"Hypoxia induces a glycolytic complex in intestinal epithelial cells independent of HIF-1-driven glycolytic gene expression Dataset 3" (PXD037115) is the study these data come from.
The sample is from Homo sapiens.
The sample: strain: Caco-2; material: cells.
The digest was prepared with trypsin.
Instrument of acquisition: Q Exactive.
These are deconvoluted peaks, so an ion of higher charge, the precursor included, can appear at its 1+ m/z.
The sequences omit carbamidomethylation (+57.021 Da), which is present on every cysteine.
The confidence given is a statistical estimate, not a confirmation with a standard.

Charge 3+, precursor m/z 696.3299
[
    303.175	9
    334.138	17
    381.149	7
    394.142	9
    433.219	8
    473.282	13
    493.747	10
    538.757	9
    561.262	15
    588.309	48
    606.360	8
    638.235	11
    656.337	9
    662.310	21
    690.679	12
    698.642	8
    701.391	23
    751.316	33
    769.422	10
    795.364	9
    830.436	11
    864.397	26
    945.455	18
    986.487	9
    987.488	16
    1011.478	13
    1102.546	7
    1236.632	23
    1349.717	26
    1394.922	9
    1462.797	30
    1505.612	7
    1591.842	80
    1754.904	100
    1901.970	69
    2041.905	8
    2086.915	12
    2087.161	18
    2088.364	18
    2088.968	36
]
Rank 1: DHQPCIIFMDEIDAIGGR (confidence 99%)
Formula: C89H139N25O29S2; Calculated mass: 2085.9612 Da; Precursor error: +3.2 ppm; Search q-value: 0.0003; Source protein: 26S proteasome regulatory subunit 10B (PSMC6, P62333); Measured neutral mass: 2085.968 Da; Stretches of unproven order: H2-Q3, P4-C5, A14-R18
Fragment ions:
- y_6, 588.309
- b_6, 751.316
- b_7, 864.397
- y_7, 701.391
- y_9, 945.455
- y_5, 473.282
- b_8, 1011.478
- y_8, 830.436
- b_5, 638.235
- y_17^2, 986.487
- internal-FMD, 394.142
- y_10^2, 538.757
- b_3, 381.149